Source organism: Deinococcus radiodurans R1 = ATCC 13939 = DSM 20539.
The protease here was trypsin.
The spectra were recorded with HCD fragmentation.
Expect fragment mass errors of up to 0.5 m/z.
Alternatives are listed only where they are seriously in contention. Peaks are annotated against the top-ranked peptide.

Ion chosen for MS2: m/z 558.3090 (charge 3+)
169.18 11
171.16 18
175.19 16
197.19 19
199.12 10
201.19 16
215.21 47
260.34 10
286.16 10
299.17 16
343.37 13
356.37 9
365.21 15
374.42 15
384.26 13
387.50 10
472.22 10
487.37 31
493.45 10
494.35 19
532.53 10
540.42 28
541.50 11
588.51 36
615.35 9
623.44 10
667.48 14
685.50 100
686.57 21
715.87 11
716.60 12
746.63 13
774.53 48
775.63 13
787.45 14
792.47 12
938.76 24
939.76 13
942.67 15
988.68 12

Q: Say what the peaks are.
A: y(1) at 175.19, y(5) at 487.37, y(6) at 588.51, y(7) at 685.50, y(7)^2 at 343.37, y(10) at 938.76, y(15)^2 at 715.87, b(8) at 792.47, b(10) at 988.68, y(7)-H2O at 667.48, b(8)-H2O at 774.53, a(2) at 215.21, y(7) isotope at 686.57, b(8)-H2O isotope at 775.63, y(10) isotope at 939.76

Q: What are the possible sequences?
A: ELGLGHQGPVPTGGVVR
Probability correct: 0.99